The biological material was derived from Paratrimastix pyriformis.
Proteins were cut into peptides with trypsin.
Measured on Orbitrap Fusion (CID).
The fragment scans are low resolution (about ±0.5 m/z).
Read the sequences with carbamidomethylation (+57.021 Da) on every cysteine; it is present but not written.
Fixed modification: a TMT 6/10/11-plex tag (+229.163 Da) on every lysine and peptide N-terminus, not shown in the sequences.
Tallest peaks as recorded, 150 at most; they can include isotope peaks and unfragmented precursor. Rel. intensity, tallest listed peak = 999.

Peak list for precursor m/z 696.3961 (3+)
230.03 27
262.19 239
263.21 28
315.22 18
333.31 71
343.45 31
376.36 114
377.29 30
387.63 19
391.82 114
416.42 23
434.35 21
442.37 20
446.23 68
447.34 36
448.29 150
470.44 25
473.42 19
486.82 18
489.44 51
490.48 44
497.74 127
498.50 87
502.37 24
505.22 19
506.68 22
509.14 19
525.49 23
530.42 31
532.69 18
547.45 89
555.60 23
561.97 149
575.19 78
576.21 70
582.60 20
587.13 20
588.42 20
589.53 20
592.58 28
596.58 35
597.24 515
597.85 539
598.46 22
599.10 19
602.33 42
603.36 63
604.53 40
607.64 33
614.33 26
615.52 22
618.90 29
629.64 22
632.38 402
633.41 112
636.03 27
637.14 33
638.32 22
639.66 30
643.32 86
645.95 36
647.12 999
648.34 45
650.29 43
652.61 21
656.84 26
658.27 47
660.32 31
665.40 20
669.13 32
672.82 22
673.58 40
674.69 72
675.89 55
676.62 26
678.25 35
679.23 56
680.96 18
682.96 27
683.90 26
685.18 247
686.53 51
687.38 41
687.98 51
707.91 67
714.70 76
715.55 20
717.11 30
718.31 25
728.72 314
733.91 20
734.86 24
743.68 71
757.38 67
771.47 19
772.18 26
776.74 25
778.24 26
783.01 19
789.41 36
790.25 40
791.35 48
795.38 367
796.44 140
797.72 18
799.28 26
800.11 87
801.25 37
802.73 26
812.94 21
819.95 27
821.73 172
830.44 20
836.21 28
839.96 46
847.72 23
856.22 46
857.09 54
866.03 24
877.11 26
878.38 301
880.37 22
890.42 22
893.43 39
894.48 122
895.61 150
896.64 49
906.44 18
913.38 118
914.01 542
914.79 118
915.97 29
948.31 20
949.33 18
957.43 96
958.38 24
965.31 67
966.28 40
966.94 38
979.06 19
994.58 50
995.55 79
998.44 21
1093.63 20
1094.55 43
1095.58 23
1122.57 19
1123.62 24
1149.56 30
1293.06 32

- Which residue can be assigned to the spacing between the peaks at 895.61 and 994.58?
  Gap: 98.97 | Match: valine (V) | Residue mass: 99.07

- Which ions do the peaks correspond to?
  * 262.19 = y2
* 391.82 = b5²⁺
* 442.37 = b2
* 446.23 = y4
* 497.74 = b7²⁺
* 547.45 = y10²⁺
* 561.97 = b8²⁺
* 597.85 = b9²⁺
* 614.33 = y6-H2O
* 632.38 = y6
* 633.41 = y6 isotope
* 647.12 = b10²⁺
* 728.72 = b11²⁺
* 795.38 = y7
* 796.44 = y7 isotope
* 821.73 = b13²⁺
* 878.38 = b14²⁺
* 894.48 = y8
* 895.61 = b6
* 896.64 = b6 isotope
* 914.01 = b15²⁺
* 957.43 = b16²⁺
* 994.58 = b7
* 1093.63 = y10

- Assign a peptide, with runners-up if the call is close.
  LVDQPLVQAVYGELASR - 99%